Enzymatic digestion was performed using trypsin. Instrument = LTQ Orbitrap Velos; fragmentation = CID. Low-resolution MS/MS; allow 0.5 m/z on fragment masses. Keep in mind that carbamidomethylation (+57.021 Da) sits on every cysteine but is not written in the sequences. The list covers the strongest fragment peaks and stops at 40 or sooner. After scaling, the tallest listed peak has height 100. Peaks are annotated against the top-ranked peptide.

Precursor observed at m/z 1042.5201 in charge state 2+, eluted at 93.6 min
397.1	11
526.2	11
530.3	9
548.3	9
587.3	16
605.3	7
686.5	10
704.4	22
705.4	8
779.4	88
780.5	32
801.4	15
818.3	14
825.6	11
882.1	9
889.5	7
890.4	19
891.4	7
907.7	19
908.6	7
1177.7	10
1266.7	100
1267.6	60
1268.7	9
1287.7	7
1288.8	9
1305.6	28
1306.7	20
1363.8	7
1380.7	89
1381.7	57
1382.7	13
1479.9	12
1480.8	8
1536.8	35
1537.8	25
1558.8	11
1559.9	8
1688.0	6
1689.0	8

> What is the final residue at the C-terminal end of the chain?
K = lysine.

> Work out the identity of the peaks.
397.1 y3 +SYK, 526.2 y4 +E, 779.4 y7 +PGV, 907.7 y8 +Q, 1266.7 y11 +PFD, 1380.7 y12 +N, 1479.9 y13 +V, 1536.8 y14 +G, 825.6 y15^2+ +L, 882.1 y16^2+ +L, 548.3 b5, 605.3 b6 +G, 704.4 b7 +V, 818.3 b8 +N, 1177.7 b11 +PFD, 1305.6 b12 +Q, 1558.8 b15 +PGV, 1688.0 b16 +E, 889.5 y8-H2O, 890.4 y8-NH3, 1363.8 y12-NH3, 530.3 b5-H2O, 587.3 b6-H2O, 686.5 b7-H2O, 801.4 b8-NH3, 1287.7 b12-H2O, 1288.8 b12-NH3, 705.4 b7 isotope, 780.5 y7 isotope, 891.4 y8-NH3 isotope, 908.6 y8 isotope, 1267.6 y11 isotope, 1306.7 b12 isotope, 1381.7 y12 isotope, 1480.8 y13 isotope, 1537.8 y14 isotope, 1559.9 b15 isotope, 1689.0 b16 isotope

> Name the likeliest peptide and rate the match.
- SAYLLGVNPFDQPGVESYK [0.99]